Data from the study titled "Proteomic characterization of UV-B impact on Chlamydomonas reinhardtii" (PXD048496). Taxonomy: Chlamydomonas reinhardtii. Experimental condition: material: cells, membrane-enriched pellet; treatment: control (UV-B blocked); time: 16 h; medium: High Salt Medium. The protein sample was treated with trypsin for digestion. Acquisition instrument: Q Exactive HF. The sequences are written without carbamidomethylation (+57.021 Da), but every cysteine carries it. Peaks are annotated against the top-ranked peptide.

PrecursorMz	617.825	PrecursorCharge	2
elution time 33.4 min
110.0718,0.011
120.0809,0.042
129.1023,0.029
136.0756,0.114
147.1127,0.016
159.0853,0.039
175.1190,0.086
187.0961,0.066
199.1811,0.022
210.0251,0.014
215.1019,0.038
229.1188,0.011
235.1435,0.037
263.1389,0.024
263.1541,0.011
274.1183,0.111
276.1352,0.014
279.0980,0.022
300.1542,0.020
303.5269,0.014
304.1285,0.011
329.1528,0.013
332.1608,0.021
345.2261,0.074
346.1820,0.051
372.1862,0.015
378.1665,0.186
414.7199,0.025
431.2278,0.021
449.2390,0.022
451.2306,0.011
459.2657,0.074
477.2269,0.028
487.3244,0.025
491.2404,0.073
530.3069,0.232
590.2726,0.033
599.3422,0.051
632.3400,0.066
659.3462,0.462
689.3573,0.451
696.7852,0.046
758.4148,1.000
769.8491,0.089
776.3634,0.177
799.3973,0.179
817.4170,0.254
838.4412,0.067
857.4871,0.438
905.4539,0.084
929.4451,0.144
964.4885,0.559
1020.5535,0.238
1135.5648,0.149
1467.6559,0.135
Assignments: y1 +R at 175.1190, y3 +GN at 346.1820, y4 +I at 459.2657, y5 +A at 530.3069, y6 +E at 659.3462, y7 +V at 758.4148, y8 +V at 857.4871, y9 +Y at 1020.5535, y10 +D at 1135.5648, b2 +VD at 215.1019, b3 +Y at 378.1665, b4 +V at 477.2269, y3-NH3 at 329.1528, a4 at 449.2390, internal VE at 229.1188, internal YV-CO at 235.1435, internal YV at 263.1389, internal DY at 279.0980, internal VEA at 300.1542, imm. Y at 136.0756
What it could be:
- VDYVVEAIGNR (confidence 0.99)
Elemental formula: C54H87N15O18 | Calculated monoisotopic mass: 1233.6354 Da | Explained intensity: 52% | Bond coverage: 9 of 10 | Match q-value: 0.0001 | Species: Chlamydomonas reinhardtii | Observed mass: 1233.635 Da